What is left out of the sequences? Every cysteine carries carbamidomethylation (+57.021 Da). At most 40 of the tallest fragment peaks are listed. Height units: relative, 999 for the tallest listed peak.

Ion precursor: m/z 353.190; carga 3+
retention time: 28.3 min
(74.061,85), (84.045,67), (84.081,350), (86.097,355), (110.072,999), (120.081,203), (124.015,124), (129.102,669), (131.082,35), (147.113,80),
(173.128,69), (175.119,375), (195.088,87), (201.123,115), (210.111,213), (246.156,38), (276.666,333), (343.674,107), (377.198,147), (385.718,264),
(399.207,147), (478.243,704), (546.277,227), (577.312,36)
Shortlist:
1. HGGKTVTMAR	0.99
PTMs: none; Elemental formula: C43H76N16O13S; Explained intensity: 52%; Bonds covered: 6 of 9; Protein: Conserved inner membrane protein (dedA, Q88QF4); Position in protein: 120-129; Protein's organism: Pseudomonas putida; Neutral mass: 1056.548 Da; Residues the ladder does not order: H1-G2, G3-T5
Explained peaks:
mz,ion
74.061,immonium T
84.081,immonium K-NH3
110.072,immonium H
173.128,int. TV-CO
175.119,y1
195.088,b2
201.123,int. TV
246.156,y2
377.198,y3
478.243,y4
577.312,y5

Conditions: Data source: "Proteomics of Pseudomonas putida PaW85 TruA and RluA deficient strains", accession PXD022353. The sample was prepared from Pseudomonas putida KT2440. Sample conditions: strain: PaW85 (KT2440 isogenic); material: whole cells; genotype: rluA deletion; medium: M9 glucose + casamino acids; time: mid-log phase. Proteins were subjected to digestion with trypsin. Tandem mass spectra were obtained on LTQ Orbitrap XL.